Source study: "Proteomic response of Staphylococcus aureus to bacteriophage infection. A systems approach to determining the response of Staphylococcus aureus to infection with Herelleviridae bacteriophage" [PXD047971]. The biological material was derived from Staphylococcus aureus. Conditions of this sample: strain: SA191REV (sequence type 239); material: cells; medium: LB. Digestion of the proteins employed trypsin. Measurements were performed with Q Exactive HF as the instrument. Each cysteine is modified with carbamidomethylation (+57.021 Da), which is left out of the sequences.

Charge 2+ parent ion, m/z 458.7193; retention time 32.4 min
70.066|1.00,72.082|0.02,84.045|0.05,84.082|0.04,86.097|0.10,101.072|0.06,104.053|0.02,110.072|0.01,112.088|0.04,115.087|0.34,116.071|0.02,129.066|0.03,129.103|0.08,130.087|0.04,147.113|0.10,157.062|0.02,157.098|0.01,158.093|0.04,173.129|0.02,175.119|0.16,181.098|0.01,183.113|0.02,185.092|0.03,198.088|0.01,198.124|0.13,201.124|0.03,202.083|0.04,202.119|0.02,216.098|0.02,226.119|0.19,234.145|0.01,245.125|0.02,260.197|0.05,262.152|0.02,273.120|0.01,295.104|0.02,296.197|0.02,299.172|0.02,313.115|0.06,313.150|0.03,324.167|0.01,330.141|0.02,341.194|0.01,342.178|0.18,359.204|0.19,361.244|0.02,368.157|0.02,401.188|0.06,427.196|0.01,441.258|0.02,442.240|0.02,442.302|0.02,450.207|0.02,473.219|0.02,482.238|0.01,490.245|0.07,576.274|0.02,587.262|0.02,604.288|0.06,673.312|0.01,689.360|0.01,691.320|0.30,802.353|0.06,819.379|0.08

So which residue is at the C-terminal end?
Arginine, i.e. R.

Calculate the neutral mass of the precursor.
915.424 Da [(m/z − 1.00728) × 2].

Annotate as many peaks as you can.
175.119 is y1 +R; 262.152 is y2 +S; 359.204 is y3 +P; 490.245 is y4 +M; 604.288 is y5 +N; 691.320 is y6 +S; 819.379 is y7 +Q; 226.119 is b2 +PQ; 313.150 is b3 +S; 427.196 is b4 +N; 158.093 is y1-17; 245.125 is y2-17; 341.194 is y3-18; 342.178 is y3-17; 473.219 is y4-17; 587.262 is y5-17; 673.312 is y6-18; 802.353 is y7-17; 401.188 is y7-18^2; 198.124 is a2; 450.207 is precursor-17^2; 157.098 is PS-28 internal; 185.092 is PS internal; 198.088 is QS-18 internal; 202.083 is SN internal; 216.098 is QS internal; 330.141 is QSN internal; 70.066 is immonium P; 84.045 is immonium Q-17; 101.072 is immonium Q; 104.053 is immonium M; 112.088 is immonium R-17

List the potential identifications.
PQSNMPSR (near certain)

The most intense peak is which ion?
Peak at m/z 70.066, assigned immonium P: the immonium ion of proline.